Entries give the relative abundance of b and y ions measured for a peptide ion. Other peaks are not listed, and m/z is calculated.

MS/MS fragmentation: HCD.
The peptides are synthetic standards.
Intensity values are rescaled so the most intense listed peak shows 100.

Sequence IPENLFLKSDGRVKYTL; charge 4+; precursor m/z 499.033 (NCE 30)
```text
peak 627.347 100 y16+++
peak 418.753 36 y7++
peak 827.466 18 b7+
peak 713.906 15 y12++
peak 132.102 14 y1+
peak 583.830 13 y10++
peak 621.344 12 b16+++
peak 640.372 11 y11++
peak 891.991 10 y15++
peak 233.150 9 y2+
peak 454.230 9 b4+
peak 594.996 9 y15+++
peak 519.783 7 y9++
peak 1038.558 7 y9+
peak 770.448 5 y13++
peak 551.982 4 y14+++
peak 836.499 3 y7+
peak 211.144 2 b2+
peak 567.314 2 b5+
peak 1166.653 2 y10+
peak 396.213 1 y3+
peak 476.267 1 y8++
peak 951.526 1 y8+
```

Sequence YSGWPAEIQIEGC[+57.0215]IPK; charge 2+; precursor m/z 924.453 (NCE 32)
```text
peak 1354.703 100 y12+
peak 244.166 47 y2+
peak 677.855 37 y12++
peak 944.487 23 y8+
peak 574.302 22 y5+
peak 703.344 20 y6+
peak 1057.571 20 y9+
peak 308.124 18 b3+
peak 816.428 18 y7+
peak 494.203 15 b4+
peak 251.103 14 b2+
peak 1186.614 14 y10+
peak 1257.651 13 y11+
peak 770.895 6 y13++
peak 357.250 5 y3+
peak 147.113 4 y1+
peak 517.280 3 y4+
peak 591.256 2 b5+
peak 662.293 2 b6+
peak 791.336 2 b7+
peak 904.420 2 b8+
peak 1032.479 1 b9+
```

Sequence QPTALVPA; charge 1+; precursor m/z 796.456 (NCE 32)
```text
peak 511.287 100 b5+
peak 610.356 86 b6+
peak 398.203 38 b4+
peak 187.108 34 y2+
peak 286.176 24 y3+
peak 226.119 17 b2+
peak 327.166 14 b3+
```

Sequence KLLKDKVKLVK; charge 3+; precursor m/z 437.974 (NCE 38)
```text
peak 147.113 100 y1+
peak 246.181 48 y2+
peak 487.360 43 y4+
peak 829.551 43 y7+
peak 242.186 38 b2+
peak 359.265 33 y3+
peak 479.326 33 y8++
peak 586.429 24 y5+
peak 825.556 24 b7+
peak 535.868 19 y9++
peak 598.392 19 b5+
peak 714.524 19 y6+
peak 957.646 19 y8+
peak 592.410 14 y10++
peak 355.270 10 b3+
peak 413.281 10 b7++
peak 415.279 5 y7++
```

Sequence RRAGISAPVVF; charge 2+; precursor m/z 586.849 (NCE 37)
```text
peak 405.241 100 b8++
peak 454.775 100 b9++
peak 504.309 30 b10++
peak 712.421 28 b7+
peak 908.542 27 b9+
peak 166.086 26 y1+
peak 356.714 24 b7++
peak 265.155 19 y2+
peak 321.196 10 b6++
peak 461.276 5 y4+
peak 641.384 3 b6+
peak 809.474 3 b8+
peak 313.210 2 b2+
peak 554.352 1 b5+
```

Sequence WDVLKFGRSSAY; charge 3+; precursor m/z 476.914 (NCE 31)
```text
peak 182.081 100 y1+
peak 787.373 100 y7+
peak 621.828 87 y11++
peak 640.305 56 y6+
peak 458.238 44 y8++
peak 514.780 30 y9++
peak 302.114 27 b2+
peak 915.468 27 y8+
peak 564.314 19 y10++
peak 253.118 11 y2+
peak 401.182 11 b3+
peak 394.190 9 y7++
peak 1028.552 8 y9+
peak 624.330 7 b11++
peak 588.812 4 b10++
peak 514.266 3 b4+
peak 583.283 3 y5+
peak 545.296 1 b9++
```